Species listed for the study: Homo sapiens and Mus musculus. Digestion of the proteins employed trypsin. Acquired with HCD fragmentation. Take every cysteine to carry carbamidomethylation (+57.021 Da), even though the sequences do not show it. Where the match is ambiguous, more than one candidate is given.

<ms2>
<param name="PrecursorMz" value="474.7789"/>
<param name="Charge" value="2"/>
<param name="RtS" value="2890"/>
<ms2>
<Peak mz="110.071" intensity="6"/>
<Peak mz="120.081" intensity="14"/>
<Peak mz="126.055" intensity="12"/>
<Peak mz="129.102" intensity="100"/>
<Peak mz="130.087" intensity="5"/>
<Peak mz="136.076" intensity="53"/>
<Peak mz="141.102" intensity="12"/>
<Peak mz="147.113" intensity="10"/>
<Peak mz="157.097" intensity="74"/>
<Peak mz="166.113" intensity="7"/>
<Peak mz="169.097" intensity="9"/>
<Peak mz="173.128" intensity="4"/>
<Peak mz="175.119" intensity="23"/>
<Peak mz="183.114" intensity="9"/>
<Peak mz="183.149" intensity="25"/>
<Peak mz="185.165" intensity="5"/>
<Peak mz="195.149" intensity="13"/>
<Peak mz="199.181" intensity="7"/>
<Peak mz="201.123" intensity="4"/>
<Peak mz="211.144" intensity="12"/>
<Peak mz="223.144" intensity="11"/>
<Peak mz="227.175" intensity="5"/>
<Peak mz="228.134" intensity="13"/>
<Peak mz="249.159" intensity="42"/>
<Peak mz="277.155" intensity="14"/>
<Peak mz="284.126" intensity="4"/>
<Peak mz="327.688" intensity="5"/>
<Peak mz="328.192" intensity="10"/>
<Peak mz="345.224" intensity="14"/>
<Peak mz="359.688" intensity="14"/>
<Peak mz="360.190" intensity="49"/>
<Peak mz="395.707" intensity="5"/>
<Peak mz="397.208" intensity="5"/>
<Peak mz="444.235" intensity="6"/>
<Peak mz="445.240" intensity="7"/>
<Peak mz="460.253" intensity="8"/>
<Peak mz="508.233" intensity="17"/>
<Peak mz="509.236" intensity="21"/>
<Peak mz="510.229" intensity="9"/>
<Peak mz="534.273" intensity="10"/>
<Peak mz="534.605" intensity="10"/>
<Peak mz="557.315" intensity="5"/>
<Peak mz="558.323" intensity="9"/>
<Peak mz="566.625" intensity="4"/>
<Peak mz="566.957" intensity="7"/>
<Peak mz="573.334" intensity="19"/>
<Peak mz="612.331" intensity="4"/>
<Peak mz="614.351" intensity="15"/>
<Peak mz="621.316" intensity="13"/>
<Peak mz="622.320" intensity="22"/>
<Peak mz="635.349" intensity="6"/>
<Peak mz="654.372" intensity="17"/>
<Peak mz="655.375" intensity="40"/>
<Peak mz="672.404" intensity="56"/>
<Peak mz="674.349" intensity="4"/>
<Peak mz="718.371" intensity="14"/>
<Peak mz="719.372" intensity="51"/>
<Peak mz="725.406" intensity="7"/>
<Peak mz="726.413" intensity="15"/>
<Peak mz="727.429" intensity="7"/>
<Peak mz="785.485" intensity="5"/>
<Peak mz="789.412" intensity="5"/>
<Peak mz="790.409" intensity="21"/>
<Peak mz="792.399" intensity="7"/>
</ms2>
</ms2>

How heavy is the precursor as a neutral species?
It is 947.543 Da, since (m/z − 1.00728) × 2 gives that value.

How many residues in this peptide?
It has 8 residues.

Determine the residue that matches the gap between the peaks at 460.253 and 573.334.
Subtraction gives 113.081, which matches the residue mass of leucine or isoleucine (L/I) (113.084).

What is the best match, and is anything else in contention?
{"YIVIDGLR": "very high"}

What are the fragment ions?
y1	175.119
y3	345.224
y4	460.253
y5	573.334
y6	672.404
y7	785.485
b2	277.155
y6-NH3	655.375
a2	249.159
immonium Y	136.076